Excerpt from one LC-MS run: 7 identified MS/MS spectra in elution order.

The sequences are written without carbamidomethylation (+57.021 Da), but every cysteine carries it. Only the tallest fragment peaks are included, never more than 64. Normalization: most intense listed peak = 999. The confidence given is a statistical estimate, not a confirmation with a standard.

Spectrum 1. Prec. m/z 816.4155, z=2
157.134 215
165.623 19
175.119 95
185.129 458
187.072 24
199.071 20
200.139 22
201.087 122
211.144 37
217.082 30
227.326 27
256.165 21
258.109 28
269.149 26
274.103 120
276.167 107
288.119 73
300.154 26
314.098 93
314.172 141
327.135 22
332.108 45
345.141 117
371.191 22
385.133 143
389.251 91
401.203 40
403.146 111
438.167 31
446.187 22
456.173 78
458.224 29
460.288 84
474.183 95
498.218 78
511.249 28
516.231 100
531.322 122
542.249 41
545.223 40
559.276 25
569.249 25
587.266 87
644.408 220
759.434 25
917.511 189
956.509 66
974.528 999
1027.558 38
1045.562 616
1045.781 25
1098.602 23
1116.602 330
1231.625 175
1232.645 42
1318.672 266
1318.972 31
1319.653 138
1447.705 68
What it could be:
1) LAESDAAGTGDIAALTR, 0.99
Modifications: none
Error: +0.1 ppm
Measured neutral mass: 1630.816 Da
Peaks accounted for: 157.134 a2, 175.119 y1, 185.129 b2, 187.072 internal DA, 199.071 internal ES-H2O, 201.087 internal AE, 217.082 internal ES, 256.165 internal IAA, 258.109 internal DAA, 274.103 internal SDA, 276.167 y2, 288.119 internal AES, 300.154 internal DIA, 314.098 internal ESD-H2O, 314.172 b3, 332.108 internal ESD, 345.141 internal SDAA, 371.191 internal DIAA, 389.251 y3, 401.203 b4, 403.146 internal AESD, 460.288 y4, 498.218 b5-H2O, 516.231 b5, 531.322 y5, 559.276 a6, 587.266 b6, 644.408 y6, 759.434 y7, 917.511 y9, 956.509 y10-H2O, 974.528 y10, 1027.558 y11-H2O, 1045.562 y11, 1116.602 y12, 1231.625 y13, 1318.672 y14, 1447.705 y15

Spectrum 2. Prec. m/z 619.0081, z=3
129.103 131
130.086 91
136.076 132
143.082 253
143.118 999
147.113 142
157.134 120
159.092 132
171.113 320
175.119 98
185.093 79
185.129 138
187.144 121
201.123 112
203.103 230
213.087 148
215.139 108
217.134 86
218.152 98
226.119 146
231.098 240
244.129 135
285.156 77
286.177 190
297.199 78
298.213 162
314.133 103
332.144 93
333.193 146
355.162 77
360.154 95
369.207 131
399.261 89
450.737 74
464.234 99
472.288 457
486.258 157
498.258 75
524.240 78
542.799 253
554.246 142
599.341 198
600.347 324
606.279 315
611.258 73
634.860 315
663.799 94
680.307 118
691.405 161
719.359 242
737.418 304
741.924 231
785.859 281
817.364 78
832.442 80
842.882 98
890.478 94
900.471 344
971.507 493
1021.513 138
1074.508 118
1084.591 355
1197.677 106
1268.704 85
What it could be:
1) AATETLAIIAYHQPVTR, 0.99
Modifications: none
Error: +1.4 ppm
Measured neutral mass: 1854.002 Da
Peaks accounted for: 136.076 Imm-Y, 143.082 b2, 157.134 internal LA-CO, 175.119 y1, 185.129 internal LA, 187.144 internal TL-CO, 201.123 internal VT, 203.103 internal TE-CO, 213.087 internal TE-H2O, 215.139 internal TL, 226.119 b3-H2O, 231.098 internal TE, 244.129 b3, 286.177 internal TLA, 298.213 internal LAI, 314.133 internal TET-H2O, 332.144 internal TET, 355.162 b4-H2O, 369.207 y6++, 399.261 internal TLAI, 450.737 y7++, 472.288 y4, 486.258 y8++, 542.799 y9++, 599.341 y10++, 600.347 y5, 634.860 y11++, 691.405 y12++, 741.924 y13++, 832.442 b16-NH3++, 900.471 y7, 971.507 y8, 1084.591 y9, 1197.677 y10, 1268.704 y11
Probably mixed in: GINPFDHGSLHTDMWK [z=3] - 147.113 y1, 171.113 b2, 285.156 b3, 333.193 y2, 464.234 y3, 680.307 y5, 817.364 y6, 1074.508 y9

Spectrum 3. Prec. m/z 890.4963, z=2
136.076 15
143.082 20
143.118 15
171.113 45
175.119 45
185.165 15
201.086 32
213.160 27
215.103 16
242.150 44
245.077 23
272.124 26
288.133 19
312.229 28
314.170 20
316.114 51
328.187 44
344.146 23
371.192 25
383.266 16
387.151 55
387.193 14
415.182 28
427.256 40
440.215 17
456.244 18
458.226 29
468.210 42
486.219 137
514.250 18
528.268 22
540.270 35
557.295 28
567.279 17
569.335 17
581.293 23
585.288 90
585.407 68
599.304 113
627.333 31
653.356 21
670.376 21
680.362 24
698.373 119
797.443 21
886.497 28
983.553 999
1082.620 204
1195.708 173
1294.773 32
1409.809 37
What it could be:
1) VAAEDVLVPGEDVVIVR, 0.99
Modifications: none
Error: +0.1 ppm
Measured neutral mass: 1778.978 Da
Peaks accounted for: 143.082 internal AA, 143.118 a2, 171.113 b2, 175.119 y1, 185.165 internal VL-CO, 201.086 internal AE, 213.160 internal VL, 215.103 internal DV, 242.150 b3, 245.077 internal ED, 272.124 internal AAE, 312.229 internal VLV, 314.170 internal DVV, 316.114 internal AED, 328.187 internal DVL, 344.146 internal EDV, 371.192 b4, 387.151 internal AAED, 415.182 internal AEDV, 427.256 internal DVLV, 458.226 a5, 468.210 b5-H2O, 486.219 b5, 557.295 a6, 567.279 b6-H2O, 585.288 b6, 585.407 y5, 670.376 a7, 680.362 b7-H2O, 698.373 b7, 797.443 b8, 886.497 y8, 983.553 y9, 1082.620 y10, 1195.708 y11, 1294.773 y12, 1409.809 y13

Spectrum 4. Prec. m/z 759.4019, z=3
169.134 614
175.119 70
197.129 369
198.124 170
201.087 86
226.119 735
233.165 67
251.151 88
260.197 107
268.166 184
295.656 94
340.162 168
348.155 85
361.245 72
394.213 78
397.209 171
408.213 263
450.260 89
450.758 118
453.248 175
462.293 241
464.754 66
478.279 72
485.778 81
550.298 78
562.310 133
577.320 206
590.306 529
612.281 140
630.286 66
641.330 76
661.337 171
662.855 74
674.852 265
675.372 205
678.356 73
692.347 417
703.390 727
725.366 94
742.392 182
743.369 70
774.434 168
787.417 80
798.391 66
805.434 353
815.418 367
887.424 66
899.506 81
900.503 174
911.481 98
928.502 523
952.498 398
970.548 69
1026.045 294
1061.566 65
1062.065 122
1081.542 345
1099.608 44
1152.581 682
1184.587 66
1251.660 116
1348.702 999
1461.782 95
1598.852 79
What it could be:
1) GPAPQNLHIPVAEFLDDTTIK, 0.99
Modifications: none
Error: -0.4 ppm
Measured neutral mass: 2275.184 Da
Peaks accounted for: 169.134 internal PV-CO, 197.129 internal PV, 198.124 a3, 201.087 internal AE, 226.119 b3, 251.151 internal LH, 260.197 y2, 268.166 internal PVA, 340.162 internal PQN, 348.155 internal AEF, 361.245 y3, 394.213 y7-H2O++, 397.209 internal PVAE, 408.213 b8++, 453.248 internal PQNL, 462.293 y4, 464.754 b9++, 478.279 internal NLHI, 577.320 y5, 590.306 internal PQNLH, 661.337 b7-NH3, 662.855 b13++, 674.852 y12++, 678.356 b7, 692.347 y6, 703.390 internal PQNLHI, 787.417 y7-H2O, 798.391 b8-NH3, 805.434 y7, 815.418 b8, 900.503 a9, 911.481 b9-NH3, 928.502 b9, 952.498 y8, 1026.045 y18++, 1061.566 y19++, 1062.065 y19++ isotope, 1081.542 y9, 1152.581 y10, 1251.660 y11, 1348.702 y12, 1461.782 y13, 1598.852 y14

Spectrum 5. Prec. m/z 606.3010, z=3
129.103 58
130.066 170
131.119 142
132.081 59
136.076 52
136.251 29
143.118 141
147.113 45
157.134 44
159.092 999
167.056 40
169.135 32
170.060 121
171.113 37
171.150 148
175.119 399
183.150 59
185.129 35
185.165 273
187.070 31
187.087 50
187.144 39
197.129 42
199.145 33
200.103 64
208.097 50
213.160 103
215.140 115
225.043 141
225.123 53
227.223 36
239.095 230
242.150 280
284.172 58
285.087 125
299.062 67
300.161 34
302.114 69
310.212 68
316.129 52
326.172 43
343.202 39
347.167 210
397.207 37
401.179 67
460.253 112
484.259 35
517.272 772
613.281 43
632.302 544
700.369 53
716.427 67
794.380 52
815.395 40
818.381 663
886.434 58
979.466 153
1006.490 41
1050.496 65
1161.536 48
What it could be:
1) LVWETADAIWDGLGDR, 0.99
Modifications: none
Error: +1.1 ppm
Measured neutral mass: 1815.881 Da
Peaks accounted for: 143.118 internal GL-CO, 157.134 internal AI-CO, 159.092 Imm-W, 171.113 internal GL, 175.119 y1, 185.129 internal AI, 185.165 a2, 187.070 internal AD, 213.160 b2, 302.114 internal WD, 316.129 internal WE, 347.167 y3, 401.179 y7-NH3++, 460.253 y4, 517.272 y5, 632.302 y6, 700.369 b6, 815.395 b7, 818.381 y7, 886.434 b8

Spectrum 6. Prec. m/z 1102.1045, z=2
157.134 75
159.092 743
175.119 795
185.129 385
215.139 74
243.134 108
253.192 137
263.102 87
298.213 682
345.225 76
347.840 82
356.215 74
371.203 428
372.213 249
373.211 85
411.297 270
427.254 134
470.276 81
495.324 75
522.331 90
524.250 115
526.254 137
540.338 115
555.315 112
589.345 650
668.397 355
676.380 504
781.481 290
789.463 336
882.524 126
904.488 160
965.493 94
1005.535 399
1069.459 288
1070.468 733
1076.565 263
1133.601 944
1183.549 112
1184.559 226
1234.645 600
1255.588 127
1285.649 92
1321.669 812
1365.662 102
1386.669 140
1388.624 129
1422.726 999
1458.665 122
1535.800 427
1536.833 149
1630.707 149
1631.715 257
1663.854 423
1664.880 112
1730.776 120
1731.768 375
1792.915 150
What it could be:
1) ALILEQLTSTGATDLSPFAVR, 0.99
Modifications: none
Error: +2.2 ppm
Measured neutral mass: 2202.194 Da
Peaks accounted for: 157.134 a2, 175.119 y1, 185.129 b2, 215.139 internal LT, 243.134 internal LE, 298.213 b3, 345.225 y3, 356.215 internal ILE, 411.297 b4, 522.331 b5-H2O, 540.338 b5, 589.345 y5, 668.397 b6, 676.380 y6, 781.481 b7, 789.463 y7, 882.524 b8, 904.488 y8, 1005.535 y9, 1076.565 y10, 1133.601 y11, 1234.645 y12, 1321.669 y13, 1422.726 y14, 1535.800 y15, 1663.854 y16, 1792.915 y17

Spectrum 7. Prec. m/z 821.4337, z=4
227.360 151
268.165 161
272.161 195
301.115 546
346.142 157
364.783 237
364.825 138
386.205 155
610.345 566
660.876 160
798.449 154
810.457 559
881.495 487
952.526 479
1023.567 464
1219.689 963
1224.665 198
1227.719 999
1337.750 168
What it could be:
1) TVAAELGRPVETLFSEFSEPVAAASIAQVHR, 0.90
Modifications: none
Error: +0.4 ppm
Measured neutral mass: 3281.706 Da
Peaks accounted for: 268.165 internal PVA, 272.161 b3, 610.345 y5, 798.449 b8, 810.457 y7, 881.495 y8, 952.526 y9, 1023.567 y10, 1219.689 y12, 1224.665 b12, 1337.750 b13

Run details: The sample under study is from Paracoccus denitrificans PD1222. Experimental condition: strain: PD1222; material: cells; time: mid-exponential phase; extract: SDS lysate, tryptic peptides (SP3). The digest was prepared with trypsin. The mass spectrometer was Q Exactive.